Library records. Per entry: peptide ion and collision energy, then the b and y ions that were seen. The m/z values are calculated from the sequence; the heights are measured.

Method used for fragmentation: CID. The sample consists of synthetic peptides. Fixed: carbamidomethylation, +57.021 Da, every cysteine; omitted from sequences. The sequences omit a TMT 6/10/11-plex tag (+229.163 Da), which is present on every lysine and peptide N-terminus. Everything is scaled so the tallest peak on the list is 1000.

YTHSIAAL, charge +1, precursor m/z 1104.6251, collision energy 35
393.2336 / 40 b1
494.2812 / 70 b2
611.3511 / 30 y6
631.3401 / 160 b3
712.3988 / 50 y7
718.3721 / 370 b4
831.4562 / 580 b5
902.4933 / 830 b6
973.5305 / 1000 b7

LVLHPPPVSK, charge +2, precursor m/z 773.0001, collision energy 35
343.2543 / 80 b1
376.2757 / 130 y1
378.7445 / 10 y5²⁺
427.2709 / 20 y6²⁺
442.3227 / 150 b2
443.7892 / 20 b6²⁺
463.3078 / 100 y2
555.4067 / 300 b3
562.3762 / 50 y3
601.8766 / 50 y9²⁺
659.4290 / 80 y4
692.4656 / 640 b4
756.4817 / 190 y5
789.5184 / 20 b5
853.5345 / 1000 y6
886.5712 / 10 b6
990.5934 / 100 y7
1103.6775 / 40 y8
1169.7244 / 20 b9
1202.7458 / 30 y9

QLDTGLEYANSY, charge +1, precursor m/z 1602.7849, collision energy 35
471.3128 / 60 b2
586.3398 / 570 b3
617.2566 / 10 y5
687.3875 / 160 b4
744.4089 / 210 b5
857.4930 / 430 b6
986.5356 / 1000 b7
1017.4524 / 20 y9
1132.4794 / 40 y10
1149.5989 / 930 b8
1220.6360 / 810 b9
1245.5634 / 20 y11
1334.6790 / 730 b10
1421.7109 / 470 b11

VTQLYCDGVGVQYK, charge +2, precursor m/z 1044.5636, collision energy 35
329.2386 / 40 b1
376.2757 / 110 y1
430.2863 / 60 b2
490.2923 / 20 y7²⁺
539.3391 / 120 y2
558.3448 / 170 b3
627.8211 / 10 y9²⁺
667.3976 / 160 y3
671.4290 / 230 b4
766.4661 / 40 y4
823.4875 / 280 y5
834.4922 / 190 b5
922.5559 / 40 y6
979.5774 / 1000 y7
994.5229 / 120 b6
1094.6044 / 90 y8
1109.5498 / 800 b7
1166.5713 / 60 b8
1254.6350 / 190 y9
1265.6398 / 190 b9
1322.6613 / 80 b10
1417.6984 / 230 y10
1421.7296 / 110 b11
1530.7823 / 80 y11
1549.7882 / 50 b12
1658.8409 / 20 y12
1712.8516 / 50 b13
1759.8887 / 80 y13

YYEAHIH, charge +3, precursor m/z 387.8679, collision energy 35
136.0781 / 180 Y immonium
156.0768 / 220 y1
203.6135 / 430 y3²⁺
239.1321 / 1000 y4²⁺
269.1608 / 270 y2
303.6534 / 30 y5²⁺
393.2336 / 270 b1
406.2197 / 400 y3
447.2214 / 460 b5²⁺
477.2568 / 570 y4
503.7634 / 150 b6²⁺
556.2969 / 730 b2
606.2994 / 100 y5
685.3395 / 710 b3
756.3766 / 140 b4
769.3628 / 10 y6

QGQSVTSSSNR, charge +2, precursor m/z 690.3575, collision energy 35
358.2288 / 461 b1
376.1939 / 385 y3
415.2502 / 154 b2
463.2259 / 231 y4
483.2360 / 77 y9²⁺
511.7467 / 77 y10²⁺
543.3088 / 615 b3
550.2579 / 385 y5
630.3409 / 1000 b4
651.3057 / 1000 y6
729.4092 / 615 b5
750.3741 / 231 y7
830.4570 / 461 b6
837.4061 / 308 y8
917.4890 / 385 b7
965.4647 / 154 y9
1004.5210 / 385 b8
1022.4861 / 846 y10
1091.5530 / 154 b9
1205.5959 / 461 b10